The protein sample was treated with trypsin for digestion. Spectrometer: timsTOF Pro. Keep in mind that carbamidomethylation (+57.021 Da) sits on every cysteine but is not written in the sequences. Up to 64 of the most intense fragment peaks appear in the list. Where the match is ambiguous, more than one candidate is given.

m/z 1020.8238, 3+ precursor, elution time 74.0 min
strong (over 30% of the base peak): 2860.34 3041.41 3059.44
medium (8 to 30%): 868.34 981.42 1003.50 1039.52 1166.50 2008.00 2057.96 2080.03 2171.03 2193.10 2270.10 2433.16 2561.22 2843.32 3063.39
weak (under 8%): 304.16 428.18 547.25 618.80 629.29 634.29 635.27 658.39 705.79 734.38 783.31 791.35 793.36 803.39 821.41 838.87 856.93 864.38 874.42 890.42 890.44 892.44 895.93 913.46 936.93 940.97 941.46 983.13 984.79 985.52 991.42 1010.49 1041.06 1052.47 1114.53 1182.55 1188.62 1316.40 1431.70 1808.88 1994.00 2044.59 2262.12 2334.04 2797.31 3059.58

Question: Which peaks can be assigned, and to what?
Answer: 304.16 y2 | 547.25 y4 | 634.29 y5 | 791.35 b7 | 838.87 y14²⁺ | 868.34 y7 | 890.42 b8 | 936.93 y16²⁺ | 981.42 y8 | 983.13 y26³⁺ | 1003.50 b9 | 1052.47 y9 | 1166.50 y10 | 1188.62 b11 | 2057.96 y18 | 2080.03 b19 | 2171.03 y19 | 2193.10 b20 | 2262.12 b21-H2O | 2270.10 y20 | 2433.16 y21 | 2561.22 y22 | 2843.32 y25-NH3 | 2860.34 y25

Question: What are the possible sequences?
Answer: LSPSDQYVLGKPVYFEANALSM[Oxidation]SQDER
Confidence in the match: 99%